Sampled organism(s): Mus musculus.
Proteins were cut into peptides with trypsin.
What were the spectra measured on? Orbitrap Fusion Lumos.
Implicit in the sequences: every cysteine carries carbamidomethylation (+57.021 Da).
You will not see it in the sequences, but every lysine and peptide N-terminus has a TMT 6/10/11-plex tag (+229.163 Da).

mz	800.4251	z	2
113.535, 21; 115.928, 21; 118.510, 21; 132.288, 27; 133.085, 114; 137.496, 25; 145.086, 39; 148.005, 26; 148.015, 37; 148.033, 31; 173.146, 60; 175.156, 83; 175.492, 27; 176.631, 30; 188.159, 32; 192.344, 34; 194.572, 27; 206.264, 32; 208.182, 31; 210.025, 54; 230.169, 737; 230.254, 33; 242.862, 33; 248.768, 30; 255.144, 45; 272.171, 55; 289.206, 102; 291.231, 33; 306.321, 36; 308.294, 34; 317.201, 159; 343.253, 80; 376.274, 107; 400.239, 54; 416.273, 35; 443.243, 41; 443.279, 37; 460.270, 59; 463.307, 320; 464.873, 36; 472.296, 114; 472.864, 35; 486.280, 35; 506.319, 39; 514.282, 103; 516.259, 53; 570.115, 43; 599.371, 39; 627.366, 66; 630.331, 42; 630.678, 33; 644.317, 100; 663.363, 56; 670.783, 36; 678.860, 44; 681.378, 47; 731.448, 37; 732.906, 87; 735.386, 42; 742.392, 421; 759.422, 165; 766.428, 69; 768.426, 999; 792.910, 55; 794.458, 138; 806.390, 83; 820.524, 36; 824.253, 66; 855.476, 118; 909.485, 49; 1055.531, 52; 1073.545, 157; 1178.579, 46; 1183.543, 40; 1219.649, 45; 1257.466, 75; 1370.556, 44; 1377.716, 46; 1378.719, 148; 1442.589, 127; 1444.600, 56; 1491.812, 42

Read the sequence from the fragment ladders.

The precursor's neutral mass is 1598.836 Da, given m/z 800.4251 and charge 2+.

y series, read from the C-terminus, starting from water plus a proton (19.018):
y1 376.274: +357.256 = K(+229.16)
y2 463.307: +87.033 = S
y(n) 681.378: +218.071 = tentatively A + M(+15.99), or M + S, order unknown
y(n) 794.458: +113.080 = L/I
y(n) 909.485: +115.027 = D
From: last y ion; to: whole peptide (MH+); difference: 690.36 = a gap, left open

b ladder as read from the N-terminus, with a proton (1.007) as the base:
b1 317.201: +316.194 = S with the terminal +229.16
b(n) 806.390: +489.189 = a gap, left open

The complement of y 909.485 lies 374.16 from b 317.201: a gap, left open

What the steps support is S[gap 374.16]DL[gap 218.071]SK; they leave the rest open. L stands for leucine or isoleucine, which have the same mass.

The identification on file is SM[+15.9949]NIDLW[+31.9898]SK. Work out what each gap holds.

M[+15.9949]NI weighs 374.162, for the gap of 374.16.
W[+31.9898] weighs 218.069, for the gap of 218.071.
Its calculated mass is 1598.838 Da, and the precursor gives 1598.836.

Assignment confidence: 0.90
What each peak is: {"230.17": "intact tag", "289.21": "a1", "317.20": "b1", "376.27": "y1", "400.24": "b2-CH4SO", "463.31": "y2", "514.28": "b3-CH4SO", "627.37": "b4-CH4SO", "663.36": "y3-H2O", "681.38": "y3", "742.39": "b5-CH4SO", "768.43": "prec-CH4SO²⁺", "794.46": "y4", "806.39": "b5", "855.48": "b6-CH4SO", "909.49": "y5", "1073.55": "b7-CH4SO", "1219.65": "y8-CH4SO"}